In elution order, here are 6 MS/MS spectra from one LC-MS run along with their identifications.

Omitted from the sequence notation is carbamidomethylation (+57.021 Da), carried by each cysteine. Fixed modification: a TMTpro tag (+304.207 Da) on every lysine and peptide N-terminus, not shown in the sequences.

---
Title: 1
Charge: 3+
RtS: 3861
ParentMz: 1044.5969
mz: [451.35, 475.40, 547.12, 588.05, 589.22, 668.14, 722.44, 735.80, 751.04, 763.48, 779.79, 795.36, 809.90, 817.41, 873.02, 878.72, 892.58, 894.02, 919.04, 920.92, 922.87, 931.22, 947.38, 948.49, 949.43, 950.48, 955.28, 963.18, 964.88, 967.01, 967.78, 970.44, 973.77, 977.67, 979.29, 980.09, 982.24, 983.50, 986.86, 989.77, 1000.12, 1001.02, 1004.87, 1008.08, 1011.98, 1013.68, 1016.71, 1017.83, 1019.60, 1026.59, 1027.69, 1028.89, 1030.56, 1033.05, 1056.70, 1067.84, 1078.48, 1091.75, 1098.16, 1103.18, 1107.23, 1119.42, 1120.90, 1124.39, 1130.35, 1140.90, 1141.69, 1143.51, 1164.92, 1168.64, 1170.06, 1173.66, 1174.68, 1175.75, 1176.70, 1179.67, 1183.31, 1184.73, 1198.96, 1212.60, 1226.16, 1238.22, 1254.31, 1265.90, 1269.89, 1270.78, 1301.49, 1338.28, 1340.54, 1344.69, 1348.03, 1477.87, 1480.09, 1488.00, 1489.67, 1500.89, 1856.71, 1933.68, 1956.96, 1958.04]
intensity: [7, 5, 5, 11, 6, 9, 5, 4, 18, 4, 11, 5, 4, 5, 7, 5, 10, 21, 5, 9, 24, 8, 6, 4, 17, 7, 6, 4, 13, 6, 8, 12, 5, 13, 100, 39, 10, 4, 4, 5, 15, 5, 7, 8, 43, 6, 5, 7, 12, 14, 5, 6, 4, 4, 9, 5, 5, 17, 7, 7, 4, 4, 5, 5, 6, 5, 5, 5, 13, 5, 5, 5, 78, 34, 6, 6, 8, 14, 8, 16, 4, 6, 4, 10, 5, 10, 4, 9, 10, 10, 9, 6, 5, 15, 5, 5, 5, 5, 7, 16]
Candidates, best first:
  YYNKPLLGQTGLPQGPSEQK with an M+1 precursor, very strong, 99%
Matched intensity: 44% | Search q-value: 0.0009 | From protein: Cadherin EGF LAG seven-pass G-type receptor 2 (CELSR2, Q9HCU4) | Organism: Homo sapiens
Peak labels: 451.35 y1; 475.40 y6(2+); 588.05 y8(2+); 751.04 b7(2+); 779.79 b8(2+); 795.36 y4; 892.58 y5; 894.02 b10(2+); 922.87 b11(2+); 949.43 y6; 950.48 y6+i; 970.44 b12-H2O(2+) or b12-NH3(2+); 977.67 y16(2+); 979.29 b12(2+); 1091.75 b14(2+); 1168.64 b16(2+); 1174.68 y8; 1175.75 y8+i; 1184.73 y17-H2O(2+); 1212.60 b17(2+); 1270.78 y9-NH3; 1340.54 b19(2+); 1344.69 y10; 1500.89 b7

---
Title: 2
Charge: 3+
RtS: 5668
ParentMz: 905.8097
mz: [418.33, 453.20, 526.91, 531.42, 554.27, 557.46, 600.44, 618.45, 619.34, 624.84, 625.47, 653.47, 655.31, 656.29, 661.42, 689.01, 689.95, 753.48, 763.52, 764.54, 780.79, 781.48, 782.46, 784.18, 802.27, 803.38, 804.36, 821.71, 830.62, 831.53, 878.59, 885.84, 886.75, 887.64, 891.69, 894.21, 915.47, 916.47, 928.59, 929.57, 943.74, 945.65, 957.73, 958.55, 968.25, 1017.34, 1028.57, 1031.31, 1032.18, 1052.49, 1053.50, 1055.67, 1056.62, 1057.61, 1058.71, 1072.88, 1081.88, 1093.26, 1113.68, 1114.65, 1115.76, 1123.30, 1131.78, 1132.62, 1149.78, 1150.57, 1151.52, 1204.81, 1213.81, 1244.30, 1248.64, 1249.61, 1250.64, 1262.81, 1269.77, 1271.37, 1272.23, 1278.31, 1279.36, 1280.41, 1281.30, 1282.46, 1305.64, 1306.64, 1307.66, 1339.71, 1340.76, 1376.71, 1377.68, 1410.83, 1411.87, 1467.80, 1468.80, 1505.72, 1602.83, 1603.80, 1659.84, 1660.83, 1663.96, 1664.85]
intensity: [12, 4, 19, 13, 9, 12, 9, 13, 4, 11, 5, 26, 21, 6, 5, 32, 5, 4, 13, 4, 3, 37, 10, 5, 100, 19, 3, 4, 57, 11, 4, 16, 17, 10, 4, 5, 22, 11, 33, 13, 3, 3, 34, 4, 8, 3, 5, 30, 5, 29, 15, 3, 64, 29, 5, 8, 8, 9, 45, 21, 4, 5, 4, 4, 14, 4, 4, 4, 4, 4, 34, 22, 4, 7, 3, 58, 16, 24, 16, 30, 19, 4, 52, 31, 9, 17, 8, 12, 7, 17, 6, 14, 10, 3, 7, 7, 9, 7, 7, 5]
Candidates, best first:
  LLSYFQGPEAGPVHLFTTYDR, very strong, 99%
Matched intensity: 77% | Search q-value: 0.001 | From protein: Retinol-binding protein 3 (RBP3, P10745) | Organism: Homo sapiens
Peak labels: 418.33 b1; 453.20 y3; 526.91 y8(2+); 531.42 b2; 554.27 y4; 557.46 b7(2+); 600.44 b3-H2O; 618.45 b3; 619.34 b3+i; 624.84 y10(2+); 653.47 y11(2+); 655.31 y5; 656.29 y5+i; 689.01 y12(2+); 763.52 b4-H2O; 764.54 b4-H2O+i; 781.48 b4; 782.46 b4+i; 802.27 y6 or y14(2+); 830.62 y15(2+); 915.47 y7; 916.47 y7+i; 928.59 b5; 929.57 b5+i; 957.73 b15(2+); 1028.57 a6; 1031.31 b16(2+); 1052.49 y8; 1053.50 y8+i; 1056.62 b6; 1057.61 b6+i; 1081.88 b17(2+); 1093.26 y19(2+); 1113.68 b7; 1114.65 b7+i; 1149.78 y20(2+); 1151.52 y9; 1213.81 b19(2+); 1248.64 y10; 1249.61 y10+i; 1271.37 b20(2+); 1305.64 y11; 1306.64 y11+i; 1339.71 b9; 1340.76 b9+i; 1376.71 y12; 1377.68 y12+i; 1410.83 b10; 1411.87 b10+i; 1467.80 b11; 1468.80 b11+i; 1505.72 y13; 1602.83 y14; 1603.80 y14+i; 1659.84 y15; 1660.83 y15+i; 1663.96 b13; 1664.85 b13+i

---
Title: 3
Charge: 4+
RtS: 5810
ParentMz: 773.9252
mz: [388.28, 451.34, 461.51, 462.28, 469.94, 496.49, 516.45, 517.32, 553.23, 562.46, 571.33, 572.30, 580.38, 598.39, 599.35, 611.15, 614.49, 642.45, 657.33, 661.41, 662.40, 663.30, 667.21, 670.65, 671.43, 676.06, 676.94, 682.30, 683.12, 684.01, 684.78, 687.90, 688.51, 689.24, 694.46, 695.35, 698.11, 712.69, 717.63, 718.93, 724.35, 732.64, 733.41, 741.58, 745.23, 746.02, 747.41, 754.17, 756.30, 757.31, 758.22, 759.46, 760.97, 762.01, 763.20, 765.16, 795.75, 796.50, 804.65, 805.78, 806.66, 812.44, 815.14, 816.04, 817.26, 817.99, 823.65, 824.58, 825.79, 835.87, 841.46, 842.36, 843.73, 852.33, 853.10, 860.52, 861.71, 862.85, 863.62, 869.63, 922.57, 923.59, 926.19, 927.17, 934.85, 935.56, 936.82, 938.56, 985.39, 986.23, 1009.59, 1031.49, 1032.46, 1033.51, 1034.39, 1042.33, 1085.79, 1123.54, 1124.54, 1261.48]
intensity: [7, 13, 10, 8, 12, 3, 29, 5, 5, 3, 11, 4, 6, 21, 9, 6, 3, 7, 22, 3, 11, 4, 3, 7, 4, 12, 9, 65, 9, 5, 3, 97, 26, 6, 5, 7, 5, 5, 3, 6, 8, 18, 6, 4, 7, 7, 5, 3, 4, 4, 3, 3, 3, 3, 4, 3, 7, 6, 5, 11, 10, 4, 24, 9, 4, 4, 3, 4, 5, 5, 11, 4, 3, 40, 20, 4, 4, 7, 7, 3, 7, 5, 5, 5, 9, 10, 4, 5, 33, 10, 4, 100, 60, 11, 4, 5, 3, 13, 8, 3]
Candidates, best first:
  DLELFSNPFNFKPEYAPISVR with an M+1 precursor, very strong, 98%
Matched intensity: 34% | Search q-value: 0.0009 | From protein: EPM2A-interacting protein 1 (EPM2AIP1, Q7L775) | Organism: Homo sapiens
Peak labels: 516.45 y9(2+); 571.33 y5; 572.30 y5+i; 642.45 y6; 657.33 y14(3+); 662.40 b3; 663.30 b3+i; 732.64 y10(2+) or b10-H2O(2+); 815.14 b11(2+); 922.57 b5; 923.59 b5+i; 985.39 y14(2+); 1009.59 b6; 1031.49 y9; 1032.46 y9+i; 1123.54 b7; 1124.54 b7+i

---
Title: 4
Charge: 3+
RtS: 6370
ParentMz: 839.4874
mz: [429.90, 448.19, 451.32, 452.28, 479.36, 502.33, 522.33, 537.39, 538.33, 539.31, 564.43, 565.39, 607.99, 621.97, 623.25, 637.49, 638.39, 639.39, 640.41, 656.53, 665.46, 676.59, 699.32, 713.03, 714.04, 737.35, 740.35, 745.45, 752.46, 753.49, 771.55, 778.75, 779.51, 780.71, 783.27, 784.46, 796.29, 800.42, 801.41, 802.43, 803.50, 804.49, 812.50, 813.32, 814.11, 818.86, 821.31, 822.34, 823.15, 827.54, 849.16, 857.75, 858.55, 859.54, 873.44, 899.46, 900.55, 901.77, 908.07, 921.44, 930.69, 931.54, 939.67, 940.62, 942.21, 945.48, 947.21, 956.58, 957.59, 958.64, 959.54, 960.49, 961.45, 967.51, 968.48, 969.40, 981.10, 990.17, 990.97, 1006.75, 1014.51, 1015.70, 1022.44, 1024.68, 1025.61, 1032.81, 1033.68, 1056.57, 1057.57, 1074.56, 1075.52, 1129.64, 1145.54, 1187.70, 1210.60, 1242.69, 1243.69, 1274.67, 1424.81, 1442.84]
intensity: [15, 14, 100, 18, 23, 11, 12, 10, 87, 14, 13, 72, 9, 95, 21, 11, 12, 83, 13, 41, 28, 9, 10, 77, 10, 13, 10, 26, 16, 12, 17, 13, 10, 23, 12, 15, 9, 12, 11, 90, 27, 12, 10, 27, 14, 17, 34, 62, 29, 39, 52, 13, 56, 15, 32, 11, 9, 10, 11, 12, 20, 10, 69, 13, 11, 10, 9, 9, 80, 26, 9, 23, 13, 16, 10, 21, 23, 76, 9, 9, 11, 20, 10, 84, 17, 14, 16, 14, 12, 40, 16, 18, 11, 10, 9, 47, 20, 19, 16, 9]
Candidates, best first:
  VLDLIVN[+0.9840]GISINSAYTSK, strong, 95%
Matched intensity: 62% | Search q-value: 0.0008 | From protein: Plasma membrane calcium-transporting ATPase 4 (ATP2B4, P23634) | Organism: Homo sapiens
Peak labels: 451.32 y1; 452.28 y1+i; 538.33 y2; 539.31 y2+i; 621.97 b9(2+); 639.39 y3; 640.41 y3+i; 656.53 b10-H2O(2+); 665.46 b10(2+); 713.03 b11-H2O(2+); 745.45 b4; 784.46 y4-H2O; 802.43 y4; 803.50 y4+i; 822.34 b13(2+); 849.16 b14-H2O(2+); 858.55 b5; 859.54 b5+i; 873.44 y5; 939.67 b15(2+); 957.59 b6; 958.64 b6+i; 960.49 y6; 961.45 y6+i; 990.17 b16(2+); 1024.68 b17-H2O(2+); 1033.68 b17(2+); 1056.57 y7-H2O; 1074.56 y7; 1075.52 y7+i; 1129.64 b8; 1187.70 y8; 1242.69 b9; 1243.69 b9+i; 1274.67 y9; 1424.81 b11-H2O; 1442.84 b11

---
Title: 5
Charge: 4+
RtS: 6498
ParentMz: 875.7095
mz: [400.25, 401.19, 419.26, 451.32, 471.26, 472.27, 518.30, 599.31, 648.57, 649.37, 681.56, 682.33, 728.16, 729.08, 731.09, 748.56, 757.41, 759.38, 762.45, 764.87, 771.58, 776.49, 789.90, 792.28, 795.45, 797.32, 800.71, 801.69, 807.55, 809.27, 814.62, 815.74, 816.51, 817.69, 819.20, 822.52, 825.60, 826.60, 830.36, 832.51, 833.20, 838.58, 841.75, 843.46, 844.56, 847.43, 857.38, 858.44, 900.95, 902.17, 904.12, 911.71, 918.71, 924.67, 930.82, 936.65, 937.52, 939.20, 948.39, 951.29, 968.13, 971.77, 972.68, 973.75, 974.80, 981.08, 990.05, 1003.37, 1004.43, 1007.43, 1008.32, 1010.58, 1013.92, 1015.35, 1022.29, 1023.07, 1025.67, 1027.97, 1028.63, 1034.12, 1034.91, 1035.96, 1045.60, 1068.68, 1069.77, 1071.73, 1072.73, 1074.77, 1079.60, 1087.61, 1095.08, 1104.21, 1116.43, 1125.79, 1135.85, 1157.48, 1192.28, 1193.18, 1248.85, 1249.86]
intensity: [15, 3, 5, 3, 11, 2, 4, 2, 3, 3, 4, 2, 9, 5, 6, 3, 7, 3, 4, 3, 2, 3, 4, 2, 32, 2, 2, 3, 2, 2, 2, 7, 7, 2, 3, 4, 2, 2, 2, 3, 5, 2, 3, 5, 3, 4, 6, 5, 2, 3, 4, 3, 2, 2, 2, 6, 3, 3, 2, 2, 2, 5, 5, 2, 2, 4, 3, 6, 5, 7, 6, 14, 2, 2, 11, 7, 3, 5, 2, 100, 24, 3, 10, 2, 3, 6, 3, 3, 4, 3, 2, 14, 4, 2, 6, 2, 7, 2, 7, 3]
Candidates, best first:
  FLSAFHEPQVGLIQAAQQLLCDEQAPQR with an M+1 precursor, very strong, 98%
Matched intensity: 28% | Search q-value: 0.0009 | From protein: DNA fragmentation factor subunit beta (DFFB, O76075) | Organism: Homo sapiens
Peak labels: 400.25 y3; 401.19 y3+i; 471.26 y4; 472.27 y4+i; 599.31 y5; 728.16 y6; 729.08 y6+i; 1003.37 y8; 1034.12 b25(3+); 1116.43 y9

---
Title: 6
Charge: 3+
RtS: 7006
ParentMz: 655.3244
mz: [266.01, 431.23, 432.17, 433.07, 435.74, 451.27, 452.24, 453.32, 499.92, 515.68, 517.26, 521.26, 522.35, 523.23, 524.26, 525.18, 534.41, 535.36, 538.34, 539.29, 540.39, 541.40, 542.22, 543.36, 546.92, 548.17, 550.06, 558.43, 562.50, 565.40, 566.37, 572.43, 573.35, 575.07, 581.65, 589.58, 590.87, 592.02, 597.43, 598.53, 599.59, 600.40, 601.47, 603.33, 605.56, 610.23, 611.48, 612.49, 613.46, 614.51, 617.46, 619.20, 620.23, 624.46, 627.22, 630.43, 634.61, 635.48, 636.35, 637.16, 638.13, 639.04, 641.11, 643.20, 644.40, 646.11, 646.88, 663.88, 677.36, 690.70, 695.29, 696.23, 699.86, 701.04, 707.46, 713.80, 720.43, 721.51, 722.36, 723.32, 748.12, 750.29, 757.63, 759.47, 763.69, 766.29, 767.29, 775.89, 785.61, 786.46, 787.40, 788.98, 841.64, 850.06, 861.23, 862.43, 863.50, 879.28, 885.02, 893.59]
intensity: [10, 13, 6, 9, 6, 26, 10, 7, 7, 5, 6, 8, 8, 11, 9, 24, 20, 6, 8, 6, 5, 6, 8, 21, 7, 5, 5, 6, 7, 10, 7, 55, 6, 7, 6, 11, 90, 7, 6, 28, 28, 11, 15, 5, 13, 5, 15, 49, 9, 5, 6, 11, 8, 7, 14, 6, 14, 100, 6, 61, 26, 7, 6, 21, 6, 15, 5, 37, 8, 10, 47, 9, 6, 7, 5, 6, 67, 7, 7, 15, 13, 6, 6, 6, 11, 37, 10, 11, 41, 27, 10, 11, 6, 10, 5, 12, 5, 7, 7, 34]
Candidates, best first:
  DVGFFQSLAGLMQSC, strong, 90%
Matched intensity: 36% | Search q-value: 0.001 | From protein: Ryanodine receptor 2 (RYR2, Q92736) | Organism: Homo sapiens
Peak labels: 266.01 y2; 525.18 y4; 534.41 b7-H2O(2+); 543.36 b7(2+); 590.87 b8-H2O(2+); 635.48 b9(2+); 663.88 b10(2+); 695.29 y6; 696.23 y6+i; 720.43 b11(2+); 723.32 b4; 766.29 y7; 767.29 y7+i; 850.06 b13(2+); 879.28 y8; 893.59 b14(2+)

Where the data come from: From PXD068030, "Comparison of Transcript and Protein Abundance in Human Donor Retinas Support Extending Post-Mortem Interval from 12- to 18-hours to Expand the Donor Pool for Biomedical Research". Biological source: Homo sapiens. The sample: material: retina (macular punch inferior to fovea); mixed in multiplex: post-mortem interval 12 h and 18 h, 7 donors; fraction: high pH fraction 34% acetonitrile. Proteins were cut into peptides with trypsin. The measurements used Orbitrap Eclipse as the mass spectrometer and CID for fragmentation. MS2 resolution: low (0.5 m/z tolerance).